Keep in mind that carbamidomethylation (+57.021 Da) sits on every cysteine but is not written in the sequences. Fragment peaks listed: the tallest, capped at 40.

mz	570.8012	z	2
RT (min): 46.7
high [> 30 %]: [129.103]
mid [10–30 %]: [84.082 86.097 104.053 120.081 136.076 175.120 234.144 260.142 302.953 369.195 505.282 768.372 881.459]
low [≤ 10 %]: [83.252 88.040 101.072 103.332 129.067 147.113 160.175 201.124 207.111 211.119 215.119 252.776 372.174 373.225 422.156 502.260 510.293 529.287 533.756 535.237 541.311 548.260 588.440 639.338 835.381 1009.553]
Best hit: MKIEEYISK (very strong)
Molecular formula: C51H85N11O16S; Theoretical neutral mass: 1139.5896 Da; Backbone bonds with an ion: 7 of 8; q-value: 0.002; Protein's organism: Homo sapiens; Cleavage: one end was not made by the enzyme
Interpreted peaks: {"129.103": "y1-H2O+", "881.459": "y7+", "84.082": "Imm-K-NH3", "260.142": "b2+", "86.097": "Imm-L/I", "234.144": "y2+", "136.076": "Imm-Y", "104.053": "Imm-M", "505.282": "y8++", "768.372": "y6+", "535.237": "internal IEEY", "147.113": "y1+", "372.174": "internal IEE", "639.338": "y5+", "1009.553": "y8+", "422.156": "internal EEY", "373.225": "b3+", "510.293": "y4+", "502.260": "b4+"}

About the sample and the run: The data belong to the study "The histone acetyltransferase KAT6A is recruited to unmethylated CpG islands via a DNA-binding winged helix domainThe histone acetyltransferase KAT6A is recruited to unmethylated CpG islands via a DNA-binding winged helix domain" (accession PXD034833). The sample was obtained from Homo sapiens. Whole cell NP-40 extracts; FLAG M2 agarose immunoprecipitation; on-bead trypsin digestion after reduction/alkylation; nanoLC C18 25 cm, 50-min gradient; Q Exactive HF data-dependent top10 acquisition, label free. Conditions of this sample: strain: HEK293; material: cells; extract: FLAG immunoprecipitation. enzyme=trypsin. Instrument: Q Exactive HF (fragmentation by HCD).